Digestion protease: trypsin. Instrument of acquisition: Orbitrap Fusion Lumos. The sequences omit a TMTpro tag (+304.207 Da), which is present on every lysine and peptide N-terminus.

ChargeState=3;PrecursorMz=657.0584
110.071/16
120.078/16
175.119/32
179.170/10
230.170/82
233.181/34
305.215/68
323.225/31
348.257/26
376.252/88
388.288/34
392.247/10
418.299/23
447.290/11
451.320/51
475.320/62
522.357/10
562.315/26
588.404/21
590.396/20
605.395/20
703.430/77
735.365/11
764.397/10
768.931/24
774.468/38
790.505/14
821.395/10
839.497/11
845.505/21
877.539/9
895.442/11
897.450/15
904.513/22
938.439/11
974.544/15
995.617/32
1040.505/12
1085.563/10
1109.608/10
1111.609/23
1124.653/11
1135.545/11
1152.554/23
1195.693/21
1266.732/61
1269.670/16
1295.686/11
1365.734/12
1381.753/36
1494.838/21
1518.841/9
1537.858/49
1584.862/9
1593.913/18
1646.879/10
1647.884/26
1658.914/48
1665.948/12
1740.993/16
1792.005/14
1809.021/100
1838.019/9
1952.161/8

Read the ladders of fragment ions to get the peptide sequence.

Precursor record: m/z 657.0584 | charge 3+ | neutral mass 1968.153 Da.

y ions: C-terminus first, starting mass water plus a proton (19.018):
y1 451.320: +432.302 = K(+304.21)
y? 995.617: +544.297 = an unread stretch
y? 1124.653: +129.036 = E
y? 1195.693: +71.040 = A
y? 1266.732: +71.039 = A
y? 1381.753: +115.021 = D
y? 1494.838: +113.085 = L/I
y? 1593.913: +99.075 = V
Taking the last y ion from MH+ leaves 375.25 = A with the terminal +304.21

We read the b series from the N-terminus, starting from a proton (1.007):
b1 376.252: +375.245 = A with the terminal +304.21
b2 475.320: +99.068 = V
b3 588.404: +113.084 = L/I
b4 703.430: +115.026 = D
b5 774.468: +71.038 = A
b6 845.505: +71.037 = A
b7 974.544: +129.039 = E
b? 1518.841: +544.297 = an unread stretch
From the last b ion to the whole peptide (MH+ - H2O): 432.31 = K(+304.21)

From these steps alone: AVLDAAE[544.297 Da]K. L is written for L/I.

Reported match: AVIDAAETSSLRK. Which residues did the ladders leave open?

TSSLR weighs 544.297, for the gap of 544.297.
The peptide's calculated mass is 1968.150 Da.

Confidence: 0.99
Peak identities: 305.215 is intact tag, 348.257 is a1, 376.252 is b1, 451.320 is y1, 475.320 is b2, 588.404 is b3, 590.396 is y2-NH3, 703.430 is b4, 774.468 is b5, 790.505 is y4-NH3, 845.505 is b6, 877.539 is y5-NH3, 974.544 is b7, 995.617 is y6, 1124.653 is y7, 1195.693 is y8, 1266.732 is y9, 1381.753 is y10, 1494.838 is y11, 1518.841 is b12, 1593.913 is y12